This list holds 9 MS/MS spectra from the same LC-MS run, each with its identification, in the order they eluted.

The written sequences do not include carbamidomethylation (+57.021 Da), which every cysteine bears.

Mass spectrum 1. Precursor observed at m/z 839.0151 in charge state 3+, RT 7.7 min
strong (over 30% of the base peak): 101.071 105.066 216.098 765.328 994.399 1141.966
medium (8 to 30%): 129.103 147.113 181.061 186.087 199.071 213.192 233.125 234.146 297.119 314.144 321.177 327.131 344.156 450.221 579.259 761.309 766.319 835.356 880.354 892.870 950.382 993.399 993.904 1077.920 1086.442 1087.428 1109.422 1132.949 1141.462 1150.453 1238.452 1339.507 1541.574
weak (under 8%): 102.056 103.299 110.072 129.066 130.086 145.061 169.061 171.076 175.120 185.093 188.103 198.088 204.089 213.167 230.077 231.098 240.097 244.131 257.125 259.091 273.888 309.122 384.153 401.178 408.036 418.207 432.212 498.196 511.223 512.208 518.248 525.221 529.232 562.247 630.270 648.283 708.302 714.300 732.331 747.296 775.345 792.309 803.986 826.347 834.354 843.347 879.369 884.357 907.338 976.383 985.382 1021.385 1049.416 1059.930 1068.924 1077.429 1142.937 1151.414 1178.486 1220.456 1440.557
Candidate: SQQGQSDDKTTTEDNN(deam)GEEESSK
Est. probability: 0.90
Alternatives: SQQGQSDDKTTTEDN(deam)NGEEESSK, 0.05
Chemical formula: C95H151N29O51; Mass error: +4.8 ppm; Taxon: Saccharomyces cerevisiae
Interpreted peaks under the best match: {"101.071": "Imm-Q", "102.056": "Imm-E", "129.103": "y1-H2O", "130.086": "y1-NH3", "147.113": "y1", "186.087": "QG internal", "188.103": "a2", "198.088": "b2-H2O", "199.071": "b2-NH3", "216.098": "b2", "230.077": "DN internal", "231.098": "TE internal", "234.146": "y2", "244.131": "DK internal", "257.125": "QQ internal", "259.091": "EE internal", "314.144": "QQG internal", "321.177": "y3", "327.131": "b3-NH3", "344.156": "b3", "384.153": "b4-NH3", "401.178": "b4", "432.212": "y4-H2O", "450.221": "y4", "511.223": "b5-H2O", "512.208": "b5-NH3", "529.232": "b5", "579.259": "y5", "630.270": "b12-H2O^2", "708.302": "y6", "761.309": "b14^2", "765.328": "y7", "826.347": "y15-H2O^2", "835.356": "y15^2", "880.354": "y8", "884.357": "y16-NH3^2", "892.870": "y16^2", "950.382": "y17^2", "976.383": "y9-H2O", "985.382": "y18-NH3^2", "993.904": "y18^2", "994.399": "y9", "1049.416": "y19-NH3^2", "1077.429": "y20-H2O^2", "1077.920": "y20-NH3^2", "1086.442": "y20^2", "1109.422": "y10", "1132.949": "b21-NH3^2", "1141.462": "b21^2", "1141.966": "y21-NH3^2", "1150.453": "y21^2", "1220.456": "y11-H2O", "1238.452": "y11", "1339.507": "y12", "1440.557": "y13"}

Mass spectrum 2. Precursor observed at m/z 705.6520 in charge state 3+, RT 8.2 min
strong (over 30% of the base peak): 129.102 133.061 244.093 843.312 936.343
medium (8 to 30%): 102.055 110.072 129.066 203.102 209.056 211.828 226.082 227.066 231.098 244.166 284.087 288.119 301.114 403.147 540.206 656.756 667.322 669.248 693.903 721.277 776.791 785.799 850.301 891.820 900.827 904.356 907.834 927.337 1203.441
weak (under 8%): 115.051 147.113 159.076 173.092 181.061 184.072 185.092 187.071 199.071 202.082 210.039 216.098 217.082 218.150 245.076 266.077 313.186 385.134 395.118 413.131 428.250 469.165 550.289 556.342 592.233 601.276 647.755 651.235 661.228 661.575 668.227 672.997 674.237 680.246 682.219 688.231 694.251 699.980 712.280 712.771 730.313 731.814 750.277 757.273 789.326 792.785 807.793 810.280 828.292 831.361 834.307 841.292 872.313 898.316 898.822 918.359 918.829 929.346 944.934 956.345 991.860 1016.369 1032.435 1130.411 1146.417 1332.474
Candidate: KGEIKPSSGTNSTECQS(ph)PK
Est. probability: 0.85
Alternatives: something else, 0.15
Chemical formula: C82H140N25O36PS; Mass error: -0.4 ppm; Taxon: Saccharomyces cerevisiae
Interpreted peaks: {"102.055": "Imm-E", "129.102": "y1-H2O", "147.113": "y1", "244.166": "y2", "313.186": "y3-H3PO4", "428.250": "b4", "550.289": "b11^2", "556.342": "b5", "601.276": "y5-H3PO4", "672.997": "p-H3PO4^3", "682.219": "y5-NH3", "699.980": "p-NH3^3", "730.313": "y6-H3PO4", "810.280": "y6-H2O", "828.292": "y6", "831.361": "y7-H3PO4", "929.346": "y7", "944.934": "y18-H3PO4^2", "1016.369": "y8", "1032.435": "y9-H3PO4", "1130.411": "y9"}

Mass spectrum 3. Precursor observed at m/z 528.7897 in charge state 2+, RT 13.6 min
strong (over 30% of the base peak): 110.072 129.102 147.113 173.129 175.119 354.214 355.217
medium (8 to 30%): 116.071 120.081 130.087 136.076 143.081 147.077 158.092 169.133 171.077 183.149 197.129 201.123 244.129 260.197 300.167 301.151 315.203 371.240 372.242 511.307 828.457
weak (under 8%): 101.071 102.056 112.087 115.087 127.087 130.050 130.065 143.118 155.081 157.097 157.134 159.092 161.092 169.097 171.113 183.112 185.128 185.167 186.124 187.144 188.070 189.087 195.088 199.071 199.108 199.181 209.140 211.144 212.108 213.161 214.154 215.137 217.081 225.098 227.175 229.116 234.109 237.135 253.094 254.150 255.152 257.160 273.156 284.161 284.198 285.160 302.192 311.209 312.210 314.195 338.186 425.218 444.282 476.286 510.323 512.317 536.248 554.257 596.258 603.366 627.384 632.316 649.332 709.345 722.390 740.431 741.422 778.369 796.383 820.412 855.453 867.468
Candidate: SLDHTLELK as its M+1 isotope
Est. probability: 0.99
Alternatives: none found
Chemical formula: C46H78N12O16; Taxon: Saccharomyces cerevisiae
Interpreted peaks: {"102.056": "Imm-E", "110.072": "Imm-H", "129.102": "y1-H2O", "130.087": "y1-NH3", "147.113": "y1", "173.129": "a2", "183.112": "b2-H2O", "201.123": "b2", "260.197": "y2", "302.192": "y5^2", "536.248": "b5-H2O", "554.257": "b5", "603.366": "y5", "649.332": "b6-H2O", "740.431": "y6", "778.369": "b7-H2O", "796.383": "b7", "855.453": "y7"}

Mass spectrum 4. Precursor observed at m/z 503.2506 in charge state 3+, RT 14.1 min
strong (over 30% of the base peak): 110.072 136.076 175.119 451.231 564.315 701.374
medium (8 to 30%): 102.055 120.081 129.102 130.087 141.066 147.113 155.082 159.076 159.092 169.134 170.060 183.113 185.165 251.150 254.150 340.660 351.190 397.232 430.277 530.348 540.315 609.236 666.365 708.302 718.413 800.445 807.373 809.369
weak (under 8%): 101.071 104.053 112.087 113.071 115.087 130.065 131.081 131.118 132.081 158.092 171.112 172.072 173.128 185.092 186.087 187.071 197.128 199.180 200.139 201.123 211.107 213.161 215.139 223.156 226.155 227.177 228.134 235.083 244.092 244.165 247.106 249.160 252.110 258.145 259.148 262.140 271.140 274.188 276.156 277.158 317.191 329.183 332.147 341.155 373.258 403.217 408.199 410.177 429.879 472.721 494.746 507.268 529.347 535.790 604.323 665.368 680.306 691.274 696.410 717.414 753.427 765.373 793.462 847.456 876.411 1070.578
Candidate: ADNHGNVVHLFER
Est. probability: 0.99
Alternatives: none found
Chemical formula: C65H98N22O20; Mass error: -1.9 ppm; Specificity: one end was not made by the enzyme
Interpreted peaks: {"102.055": "Imm-E", "110.072": "Imm-H", "112.087": "Imm-R-NH3", "120.081": "Imm-F", "158.092": "y1-NH3", "159.076": "a2", "172.072": "GN internal", "175.119": "y1", "187.071": "b2", "223.156": "HL-CO internal", "251.150": "HL internal", "252.110": "NH internal", "271.140": "GNV internal", "351.190": "y5^2", "403.217": "y10^3", "408.199": "HGNV internal", "451.231": "y3", "472.721": "b9^2", "535.790": "y9^2", "564.315": "y4", "604.323": "y10^2", "609.236": "b6", "691.274": "b7-NH3", "701.374": "y5", "708.302": "b7", "800.445": "y6", "807.373": "b8", "1070.578": "y9"}

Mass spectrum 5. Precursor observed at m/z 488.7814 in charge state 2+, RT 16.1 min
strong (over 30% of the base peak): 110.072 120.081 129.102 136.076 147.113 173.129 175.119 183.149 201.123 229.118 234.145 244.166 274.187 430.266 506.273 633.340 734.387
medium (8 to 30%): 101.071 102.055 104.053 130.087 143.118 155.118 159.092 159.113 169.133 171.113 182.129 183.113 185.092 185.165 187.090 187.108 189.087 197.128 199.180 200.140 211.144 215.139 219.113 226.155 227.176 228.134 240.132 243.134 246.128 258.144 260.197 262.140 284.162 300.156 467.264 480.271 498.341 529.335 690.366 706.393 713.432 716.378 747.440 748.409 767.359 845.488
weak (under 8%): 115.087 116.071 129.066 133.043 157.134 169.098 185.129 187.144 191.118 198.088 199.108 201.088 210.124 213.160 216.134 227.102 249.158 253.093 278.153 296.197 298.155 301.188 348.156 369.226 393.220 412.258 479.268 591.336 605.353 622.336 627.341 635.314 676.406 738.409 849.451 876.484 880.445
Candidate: VEAFVPVSK as its M+1 isotope
Est. probability: 0.99
Alternatives: none found
Chemical formula: C46H74N10O13; Taxon: Saccharomyces cerevisiae
Interpreted peaks: {"102.055": "Imm-E", "120.081": "Imm-F", "129.102": "y1-H2O", "130.087": "y1-NH3", "147.113": "y1", "201.123": "a2", "216.134": "y2-H2O", "229.118": "b2", "234.145": "y2", "284.162": "PVS internal", "296.197": "VPV internal", "300.156": "b3", "348.156": "EAF internal", "412.258": "y4-H2O", "430.266": "y4", "529.335": "y5", "676.406": "y6", "747.440": "y7", "876.484": "y8"}

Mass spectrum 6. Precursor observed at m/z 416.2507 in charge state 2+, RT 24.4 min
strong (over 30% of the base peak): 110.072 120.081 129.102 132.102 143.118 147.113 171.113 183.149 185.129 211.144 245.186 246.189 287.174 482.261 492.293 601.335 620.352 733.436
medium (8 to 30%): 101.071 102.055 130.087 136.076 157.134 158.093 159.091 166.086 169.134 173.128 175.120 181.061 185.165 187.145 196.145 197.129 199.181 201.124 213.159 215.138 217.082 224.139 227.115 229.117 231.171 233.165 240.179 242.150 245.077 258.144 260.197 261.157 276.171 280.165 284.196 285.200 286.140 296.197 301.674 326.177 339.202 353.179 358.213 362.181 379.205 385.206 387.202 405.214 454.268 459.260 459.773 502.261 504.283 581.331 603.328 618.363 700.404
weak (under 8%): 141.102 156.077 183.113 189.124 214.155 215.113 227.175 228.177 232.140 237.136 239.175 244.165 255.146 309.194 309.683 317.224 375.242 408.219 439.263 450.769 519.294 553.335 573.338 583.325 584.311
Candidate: PLQLFGR as its M+1 isotope
Est. probability: 0.99
Alternatives: none found
Chemical formula: C39H63N11O9; Taxon: Saccharomyces cerevisiae
Interpreted peaks: {"101.071": "Imm-Q", "120.081": "Imm-F", "158.093": "y1-NH3", "175.120": "y1", "183.149": "a2", "211.144": "b2", "215.113": "y2-NH3", "232.140": "y2", "339.202": "b3", "362.181": "y3-NH3", "379.205": "y3", "492.293": "y4", "603.328": "y5-NH3", "620.352": "y5", "733.436": "y6"}

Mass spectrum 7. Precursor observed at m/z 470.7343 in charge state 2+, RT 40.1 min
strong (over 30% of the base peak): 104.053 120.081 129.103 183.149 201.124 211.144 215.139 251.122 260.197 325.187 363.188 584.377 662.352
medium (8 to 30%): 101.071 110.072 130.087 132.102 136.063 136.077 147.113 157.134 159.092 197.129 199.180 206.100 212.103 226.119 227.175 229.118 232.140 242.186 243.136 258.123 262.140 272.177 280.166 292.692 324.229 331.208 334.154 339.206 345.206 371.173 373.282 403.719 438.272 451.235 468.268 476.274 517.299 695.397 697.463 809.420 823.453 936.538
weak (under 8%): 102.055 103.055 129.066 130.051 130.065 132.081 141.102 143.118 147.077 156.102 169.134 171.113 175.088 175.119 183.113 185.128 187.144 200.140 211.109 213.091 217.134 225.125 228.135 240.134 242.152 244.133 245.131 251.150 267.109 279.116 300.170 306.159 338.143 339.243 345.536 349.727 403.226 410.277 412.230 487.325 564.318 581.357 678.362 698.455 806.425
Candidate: MFWLTDK
Est. probability: 0.95
Alternatives: none found
Chemical formula: C45H65N9O11S; Mass error: +1.7 ppm; Taxon: Saccharomyces cerevisiae; Specificity: one end was not made by the enzyme
Interpreted peaks: {"104.053": "Imm-M", "120.081": "Imm-F", "129.103": "y1-H2O", "130.087": "y1-NH3", "147.113": "y1", "159.092": "Imm-W", "251.122": "a2", "262.140": "y2", "279.116": "b2", "363.188": "y3", "476.274": "y4", "662.352": "y5", "809.420": "y6"}

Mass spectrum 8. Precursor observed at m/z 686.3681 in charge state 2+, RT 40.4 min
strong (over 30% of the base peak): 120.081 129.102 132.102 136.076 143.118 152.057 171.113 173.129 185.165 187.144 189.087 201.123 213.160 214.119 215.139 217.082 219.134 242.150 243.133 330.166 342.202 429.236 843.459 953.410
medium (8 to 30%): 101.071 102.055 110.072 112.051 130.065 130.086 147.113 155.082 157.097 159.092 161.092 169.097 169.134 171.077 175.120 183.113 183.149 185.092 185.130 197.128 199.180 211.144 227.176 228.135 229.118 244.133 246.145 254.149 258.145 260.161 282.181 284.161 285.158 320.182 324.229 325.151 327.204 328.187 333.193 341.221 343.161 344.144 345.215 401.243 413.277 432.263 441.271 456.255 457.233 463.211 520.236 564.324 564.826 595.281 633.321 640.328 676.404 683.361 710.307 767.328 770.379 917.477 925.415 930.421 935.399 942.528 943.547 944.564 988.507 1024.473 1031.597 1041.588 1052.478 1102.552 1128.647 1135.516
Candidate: VAVNADELQVWK
Est. probability: 0.90
Alternatives: none found
Chemical formula: C62H98N16O19; Mass error: +1.6 ppm; Taxon: Saccharomyces cerevisiae; Specificity: one end was not made by the enzyme
Interpreted peaks: {"101.071": "Imm-Q", "102.055": "Imm-E", "129.102": "y1-H2O", "130.086": "y1-NH3", "143.118": "a2", "147.113": "y1", "159.092": "Imm-W", "171.113": "b2", "333.193": "y2", "432.263": "y3", "917.477": "y7", "988.507": "y8", "1102.552": "y9"}

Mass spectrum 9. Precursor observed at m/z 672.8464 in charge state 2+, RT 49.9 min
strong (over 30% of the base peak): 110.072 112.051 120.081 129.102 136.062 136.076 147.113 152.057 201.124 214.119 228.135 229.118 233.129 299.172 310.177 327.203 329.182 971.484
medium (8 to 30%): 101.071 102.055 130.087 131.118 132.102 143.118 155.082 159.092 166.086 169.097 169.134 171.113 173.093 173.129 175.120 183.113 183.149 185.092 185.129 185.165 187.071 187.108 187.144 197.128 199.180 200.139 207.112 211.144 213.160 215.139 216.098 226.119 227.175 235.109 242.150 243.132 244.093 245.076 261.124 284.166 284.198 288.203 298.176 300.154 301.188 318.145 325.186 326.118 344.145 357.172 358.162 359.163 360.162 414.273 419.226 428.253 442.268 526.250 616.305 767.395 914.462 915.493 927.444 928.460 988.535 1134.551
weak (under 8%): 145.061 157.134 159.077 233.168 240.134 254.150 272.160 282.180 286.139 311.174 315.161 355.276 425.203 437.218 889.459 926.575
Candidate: LPYGFGAITDYK
Est. probability: 0.99
Alternatives: none found
Chemical formula: C65H93N13O18; Mass error: +1.6 ppm; Taxon: Saccharomyces cerevisiae; Specificity: one end was not made by the enzyme
Interpreted peaks: {"120.081": "Imm-F", "129.102": "y1-H2O", "130.087": "y1-NH3", "136.076": "Imm-Y", "147.113": "y1", "183.149": "a2", "211.144": "b2", "242.150": "GAI internal", "310.177": "y2", "318.145": "PYG internal", "425.203": "y3", "526.250": "y4", "616.305": "y11^2", "767.395": "y7", "914.462": "y8", "971.484": "y9", "1134.551": "y10"}

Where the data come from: Material from Saccharomyces cerevisiae was analysed. The study asks how glucose availability, via the Ras-cAMP-PKA pathway, regulates histone H3K4 trimethylation through phosphorylation of the demethylase Jhd2 by the PKA subunit Tpk2. Affinity purification-mass spectrometry of tagged Jhd2 and Tpk2 from yeast was used to find interacting proteins and to map Jhd2 phosphorylation sites (S321, S340). Sample details: material: affinity-purified protein complexes from cell lysate; medium: YPD rich medium; time: grown to OD600 1.0; extract: anti-FLAG or IgG bead affinity purification, on-bead trypsin digest. The protein sample was treated with trypsin for digestion. Acquired on Q Exactive HF with HCD.